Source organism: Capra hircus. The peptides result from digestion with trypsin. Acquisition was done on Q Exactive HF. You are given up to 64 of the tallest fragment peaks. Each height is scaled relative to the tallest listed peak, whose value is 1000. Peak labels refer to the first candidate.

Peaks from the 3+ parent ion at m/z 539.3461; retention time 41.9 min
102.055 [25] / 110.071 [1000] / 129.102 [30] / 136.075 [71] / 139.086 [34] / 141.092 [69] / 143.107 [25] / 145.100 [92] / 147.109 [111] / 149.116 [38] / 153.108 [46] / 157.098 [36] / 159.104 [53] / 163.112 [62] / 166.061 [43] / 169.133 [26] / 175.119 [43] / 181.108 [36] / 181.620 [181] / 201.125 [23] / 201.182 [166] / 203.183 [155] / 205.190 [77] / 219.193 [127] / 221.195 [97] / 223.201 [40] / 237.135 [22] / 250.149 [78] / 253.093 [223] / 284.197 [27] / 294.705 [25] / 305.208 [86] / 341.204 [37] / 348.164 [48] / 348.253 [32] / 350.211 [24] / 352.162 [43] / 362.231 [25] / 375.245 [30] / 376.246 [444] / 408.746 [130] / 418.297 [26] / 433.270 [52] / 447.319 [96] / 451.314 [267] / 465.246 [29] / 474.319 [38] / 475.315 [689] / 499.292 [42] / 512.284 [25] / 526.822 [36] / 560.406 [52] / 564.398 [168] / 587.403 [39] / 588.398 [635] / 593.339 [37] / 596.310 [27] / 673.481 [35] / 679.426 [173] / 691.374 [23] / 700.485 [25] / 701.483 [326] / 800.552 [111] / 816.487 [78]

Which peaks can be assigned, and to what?
451.31: y1 +K(itraq8), 564.40: y2 +I, 679.43: y3 +D, 816.49: y4 +H, 408.75: y4²⁺, 376.25: b1 +(itraq8)-A, 475.32: b2 +V, 588.40: b3 +I, 701.48: b4 +L, 800.55: b5 +V, 526.82: b7²⁺ +HD, 348.25: a1, 447.32: a2, 560.41: a3, 237.14: VH internal, 253.09: HD internal, 352.16: VHD internal, 465.25: LVHD internal, 110.07: imm. H

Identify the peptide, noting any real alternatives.
(itraq8)-AVILVHDIK(itraq8) (0.99)

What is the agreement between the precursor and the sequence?
Referenced to the computed m/z of 539.3500, the error is -7.3 ppm.

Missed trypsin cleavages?
Zero.

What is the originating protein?
Activating signal cointegrator 1 complex subunit 3 (ASCC3, A0A452FU25), residues 1701 to 1709 (other genes whose proteins hold it: 4).

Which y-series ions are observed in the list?
y1, y2, y3 and y4.